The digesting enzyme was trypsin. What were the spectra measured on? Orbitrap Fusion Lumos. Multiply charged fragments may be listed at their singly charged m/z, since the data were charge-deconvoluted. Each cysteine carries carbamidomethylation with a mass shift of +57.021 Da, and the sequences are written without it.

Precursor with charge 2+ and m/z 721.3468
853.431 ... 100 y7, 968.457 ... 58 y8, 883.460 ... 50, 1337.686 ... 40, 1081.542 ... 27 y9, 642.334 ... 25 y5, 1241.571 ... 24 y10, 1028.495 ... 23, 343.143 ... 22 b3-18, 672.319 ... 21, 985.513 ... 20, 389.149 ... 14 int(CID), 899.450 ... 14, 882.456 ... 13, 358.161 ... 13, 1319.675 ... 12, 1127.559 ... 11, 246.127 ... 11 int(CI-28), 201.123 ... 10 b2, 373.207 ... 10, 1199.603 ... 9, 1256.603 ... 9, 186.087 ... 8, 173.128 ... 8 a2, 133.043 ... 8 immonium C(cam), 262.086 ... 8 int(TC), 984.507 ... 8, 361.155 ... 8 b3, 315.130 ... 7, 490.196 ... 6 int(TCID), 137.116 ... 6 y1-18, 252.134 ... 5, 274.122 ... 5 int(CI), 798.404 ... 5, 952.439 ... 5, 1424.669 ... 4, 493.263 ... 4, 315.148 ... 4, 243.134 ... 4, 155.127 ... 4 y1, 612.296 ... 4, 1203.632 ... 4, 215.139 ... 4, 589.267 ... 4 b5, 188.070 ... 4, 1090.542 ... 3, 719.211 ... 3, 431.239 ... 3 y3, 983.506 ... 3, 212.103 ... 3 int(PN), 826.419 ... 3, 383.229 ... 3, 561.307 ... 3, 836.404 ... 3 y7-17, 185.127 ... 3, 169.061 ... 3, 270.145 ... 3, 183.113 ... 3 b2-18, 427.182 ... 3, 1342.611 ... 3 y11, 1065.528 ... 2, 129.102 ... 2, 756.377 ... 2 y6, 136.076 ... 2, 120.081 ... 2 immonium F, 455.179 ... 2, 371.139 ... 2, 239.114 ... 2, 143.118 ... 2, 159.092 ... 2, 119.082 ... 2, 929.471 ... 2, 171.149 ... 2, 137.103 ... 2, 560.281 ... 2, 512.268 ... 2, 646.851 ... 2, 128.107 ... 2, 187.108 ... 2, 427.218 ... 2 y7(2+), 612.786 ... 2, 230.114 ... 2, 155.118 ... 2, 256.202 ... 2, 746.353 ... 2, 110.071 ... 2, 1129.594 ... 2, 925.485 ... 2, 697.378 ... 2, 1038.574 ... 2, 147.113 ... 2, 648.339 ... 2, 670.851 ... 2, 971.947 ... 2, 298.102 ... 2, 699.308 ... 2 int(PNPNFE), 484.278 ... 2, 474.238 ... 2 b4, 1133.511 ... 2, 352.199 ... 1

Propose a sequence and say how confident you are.
VTCIDPNPNFEK[+8.0142]
ID confidence: secure, 99%
Other possibilities: none

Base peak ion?
m/z 853.431, ion y7, the last 7 residues (PNPNFEK), charge 1+.